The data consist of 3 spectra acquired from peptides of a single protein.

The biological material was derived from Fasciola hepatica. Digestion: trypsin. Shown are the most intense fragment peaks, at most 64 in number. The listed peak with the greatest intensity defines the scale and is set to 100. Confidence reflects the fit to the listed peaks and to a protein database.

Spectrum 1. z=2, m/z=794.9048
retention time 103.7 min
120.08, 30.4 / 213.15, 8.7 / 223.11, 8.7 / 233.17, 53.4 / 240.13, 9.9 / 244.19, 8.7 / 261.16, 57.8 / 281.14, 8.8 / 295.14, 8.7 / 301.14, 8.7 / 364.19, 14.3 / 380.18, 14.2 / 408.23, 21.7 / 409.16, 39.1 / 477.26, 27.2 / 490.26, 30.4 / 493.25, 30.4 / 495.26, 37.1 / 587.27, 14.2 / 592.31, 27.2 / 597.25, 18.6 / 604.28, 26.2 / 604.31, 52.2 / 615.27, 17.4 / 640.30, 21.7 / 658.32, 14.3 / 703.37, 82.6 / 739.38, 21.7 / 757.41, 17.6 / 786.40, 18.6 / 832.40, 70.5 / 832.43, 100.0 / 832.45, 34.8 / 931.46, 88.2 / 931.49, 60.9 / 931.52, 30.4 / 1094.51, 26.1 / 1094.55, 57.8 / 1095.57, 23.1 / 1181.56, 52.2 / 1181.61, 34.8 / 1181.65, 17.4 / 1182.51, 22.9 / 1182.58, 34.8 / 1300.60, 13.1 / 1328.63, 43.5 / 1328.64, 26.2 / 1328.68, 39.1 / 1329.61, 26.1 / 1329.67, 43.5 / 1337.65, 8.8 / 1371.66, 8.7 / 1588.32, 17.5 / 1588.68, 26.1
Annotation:
  490.26 y5
  604.31 y6
  703.37 y7
  832.43 y8
  931.49 y9
  1094.55 y10
  1181.56 y11
  1328.64 y12
  261.16 b2
  408.23 b3
  495.26 b4
  658.32 b5
  757.41 b6
  1300.60 b11
  1371.66 b12
  587.27 y6-17
  739.38 b6-18
  233.17 a2
  786.40 p-17^2+
  120.08 imm. F
ID: LFFSYVEVNSNAAK [near certain, 99%]

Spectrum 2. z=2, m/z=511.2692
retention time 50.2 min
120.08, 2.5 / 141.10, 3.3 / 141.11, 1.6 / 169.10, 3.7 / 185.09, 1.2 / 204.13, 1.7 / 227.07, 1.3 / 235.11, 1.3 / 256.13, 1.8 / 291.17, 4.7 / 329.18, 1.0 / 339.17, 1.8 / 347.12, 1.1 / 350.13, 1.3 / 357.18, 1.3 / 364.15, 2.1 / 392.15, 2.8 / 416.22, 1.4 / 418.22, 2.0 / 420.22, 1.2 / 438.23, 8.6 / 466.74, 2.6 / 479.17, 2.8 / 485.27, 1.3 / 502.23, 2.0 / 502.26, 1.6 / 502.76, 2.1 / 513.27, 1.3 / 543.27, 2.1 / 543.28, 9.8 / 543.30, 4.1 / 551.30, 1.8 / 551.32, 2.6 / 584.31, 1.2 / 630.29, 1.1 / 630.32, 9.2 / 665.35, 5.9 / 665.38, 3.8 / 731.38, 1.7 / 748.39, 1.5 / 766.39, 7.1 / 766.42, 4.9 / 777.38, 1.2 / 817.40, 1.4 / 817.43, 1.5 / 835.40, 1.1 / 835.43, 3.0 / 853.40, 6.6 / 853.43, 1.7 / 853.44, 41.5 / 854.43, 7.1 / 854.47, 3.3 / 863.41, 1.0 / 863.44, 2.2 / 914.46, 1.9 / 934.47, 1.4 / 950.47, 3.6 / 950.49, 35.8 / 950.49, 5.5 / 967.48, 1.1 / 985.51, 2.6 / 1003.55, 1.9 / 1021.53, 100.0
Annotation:
  204.13 y2
  291.17 y3
  438.23 y4
  551.32 y5
  665.35 y6
  766.42 y7
  853.44 y8
  950.49 y9
  169.10 b2
  256.13 b3
  357.18 b4
  584.31 b6
  731.38 b7
  420.22 y4-18
  748.39 y7-18
  835.43 y8-18
  418.22 y8-18^2+
  466.74 y9-18^2+
  339.17 b4-18
  502.26 p-18^2+
  502.76 p-17^2+
  1021.53 p
  416.22 int. STNI
  513.27 int. PSTNI
  120.08 imm. F
ID: APSTNIFSGK [near certain, 99%]

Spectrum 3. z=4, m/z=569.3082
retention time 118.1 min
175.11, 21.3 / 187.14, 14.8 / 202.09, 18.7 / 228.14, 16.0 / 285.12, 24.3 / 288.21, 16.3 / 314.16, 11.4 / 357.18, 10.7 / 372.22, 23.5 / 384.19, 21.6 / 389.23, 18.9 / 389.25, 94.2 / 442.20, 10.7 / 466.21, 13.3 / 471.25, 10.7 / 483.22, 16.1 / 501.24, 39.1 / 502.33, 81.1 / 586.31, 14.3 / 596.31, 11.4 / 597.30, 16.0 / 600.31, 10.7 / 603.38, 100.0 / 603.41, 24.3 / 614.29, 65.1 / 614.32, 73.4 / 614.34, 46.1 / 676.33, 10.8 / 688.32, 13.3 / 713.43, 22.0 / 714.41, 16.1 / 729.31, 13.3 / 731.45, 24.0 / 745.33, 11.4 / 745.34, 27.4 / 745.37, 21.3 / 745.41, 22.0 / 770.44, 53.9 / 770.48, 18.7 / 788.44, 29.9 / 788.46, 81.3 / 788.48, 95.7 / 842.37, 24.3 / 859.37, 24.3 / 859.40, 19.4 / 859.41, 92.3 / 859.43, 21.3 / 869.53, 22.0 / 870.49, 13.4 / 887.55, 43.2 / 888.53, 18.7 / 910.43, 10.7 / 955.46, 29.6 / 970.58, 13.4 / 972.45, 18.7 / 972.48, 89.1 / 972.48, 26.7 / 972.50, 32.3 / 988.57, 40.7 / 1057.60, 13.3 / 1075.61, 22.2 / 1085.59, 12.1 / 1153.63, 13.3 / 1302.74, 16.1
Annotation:
  389.25 y3
  502.33 y4
  603.38 y5
  731.45 y6
  788.46 y7
  887.55 y8
  988.57 y9
  1075.61 y10
  1302.74 y12
  614.32 b5
  745.34 b6
  859.40 b7
  972.48 b8
  1085.59 b9
  600.31 b10^2+
  372.22 y3-17
  713.43 y6-18
  714.41 y6-17
  770.44 y7-18
  869.53 y8-18
  870.49 y8-17
  970.58 y9-18
  1057.60 y10-18
  586.31 y11-18^2+
  483.22 b4-18
  596.31 b5-18
  597.30 b5-17
  842.37 b7-17
  955.46 b8-17
  228.14 int. NI
  357.18 int. DQI
ID: KEDQIMNILNSTVGQTITLR [near certain, 99%]

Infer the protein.
PDZ domain-containing protein (D915_003559, A0A4E0RDX9).

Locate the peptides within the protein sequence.
APSTNIFSGK (83-92), LFFSYVEVNSNAAK (116-129), KEDQIMNILNSTVGQTITLR (230-249).

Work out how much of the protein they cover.
In residues: 44 of 279, or 16%.